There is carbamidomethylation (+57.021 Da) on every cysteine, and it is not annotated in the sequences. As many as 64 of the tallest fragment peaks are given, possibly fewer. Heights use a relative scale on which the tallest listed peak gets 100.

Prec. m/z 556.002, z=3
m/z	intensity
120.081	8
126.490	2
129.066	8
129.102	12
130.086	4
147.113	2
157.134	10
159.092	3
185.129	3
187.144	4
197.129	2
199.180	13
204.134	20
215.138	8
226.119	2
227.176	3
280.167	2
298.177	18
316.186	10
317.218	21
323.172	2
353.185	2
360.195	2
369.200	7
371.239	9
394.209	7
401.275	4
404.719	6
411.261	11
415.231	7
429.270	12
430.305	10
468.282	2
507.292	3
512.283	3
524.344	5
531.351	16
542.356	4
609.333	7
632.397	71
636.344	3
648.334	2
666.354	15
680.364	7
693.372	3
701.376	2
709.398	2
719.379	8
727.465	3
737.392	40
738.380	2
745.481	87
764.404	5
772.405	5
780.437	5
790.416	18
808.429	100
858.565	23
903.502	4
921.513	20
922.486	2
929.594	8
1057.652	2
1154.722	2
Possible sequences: {"GAGKTPPGAAIITTLLGK": "99%"}
Molecular formula: C75H132N20O22
Matched intensity: 89%
Bonds covered: 14 of 17
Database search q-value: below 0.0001
Protein match: Fumarate reductase (SMACR_07424, A0A8S8ZMB7)
Position in protein: 193-210
Species: Sordaria macrospora
Observed mass: 1664.984 Da
Assignments:
808.429 b10
745.481 y7
632.397 y6
737.392 b9
858.565 y8
317.218 y3
204.134 y2
921.513 b11
298.177 int. ITT-H2O
790.416 b10-H2O
531.351 y5
666.354 b8
199.180 int. II-CO
129.102 y1-H2O
429.270 int. IITT
316.186 int. ITT
157.134 int. AI-CO
430.305 y4
719.379 b9-H2O
129.066 b2
215.138 int. IT
929.594 y9
369.200 b9++
609.333 b7
415.231 b5
394.209 int. PPGAA
404.719 b10++
780.437 a10
187.144 int. IT-CO
903.502 b11-H2O
130.086 y1-NH3
185.129 int. AI
227.176 int. II
727.465 y7-H2O
512.283 b6
507.292 int. PPGAAI
1057.652 y11
147.113 y1
226.119 int. PGA
197.129 int. IT-H2O
323.172 int. PPGA
360.195 b9-H2O++
1154.722 y12
709.398 a9
353.185 int. TPPG

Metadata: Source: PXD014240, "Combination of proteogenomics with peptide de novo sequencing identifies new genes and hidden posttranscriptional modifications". The sample derives from Sordaria macrospora. Experimental condition: strain: R19027 (wild type); genotype: wild type; genome: PRJNA391581; material: mycelium; time: 7 days; medium: BMM liquid medium; method: trypsin digestion, pH 8. Enzyme: trypsin.